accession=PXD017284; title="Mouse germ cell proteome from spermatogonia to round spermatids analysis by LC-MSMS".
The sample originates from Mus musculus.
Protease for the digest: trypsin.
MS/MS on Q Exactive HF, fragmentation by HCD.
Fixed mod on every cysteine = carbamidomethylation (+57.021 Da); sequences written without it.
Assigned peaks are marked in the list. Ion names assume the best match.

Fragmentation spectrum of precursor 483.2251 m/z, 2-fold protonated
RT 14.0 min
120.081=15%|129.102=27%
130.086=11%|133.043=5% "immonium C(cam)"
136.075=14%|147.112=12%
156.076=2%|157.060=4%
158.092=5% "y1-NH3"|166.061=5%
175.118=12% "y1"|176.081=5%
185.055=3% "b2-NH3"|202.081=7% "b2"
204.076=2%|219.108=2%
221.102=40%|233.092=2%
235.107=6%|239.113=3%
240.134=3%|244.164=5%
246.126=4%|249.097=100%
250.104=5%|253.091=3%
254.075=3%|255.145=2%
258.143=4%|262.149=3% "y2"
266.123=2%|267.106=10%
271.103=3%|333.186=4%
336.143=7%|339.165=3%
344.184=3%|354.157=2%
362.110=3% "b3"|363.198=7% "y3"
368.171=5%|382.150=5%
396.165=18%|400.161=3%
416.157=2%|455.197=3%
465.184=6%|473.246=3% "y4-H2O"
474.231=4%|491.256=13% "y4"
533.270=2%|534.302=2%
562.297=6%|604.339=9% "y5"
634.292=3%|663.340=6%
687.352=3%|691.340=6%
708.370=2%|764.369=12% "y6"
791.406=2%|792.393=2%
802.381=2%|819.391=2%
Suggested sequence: SNCLQTSR
Reliability: 99%
Mods: only the fixed ones; Chemical formula: C36H64N14O15S; Mass error: -4.1 ppm; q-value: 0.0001; Protein match: Protein Jade-3 (Jade3, Q6IE82); Species: Mus musculus; Neutral mass: 964.436 Da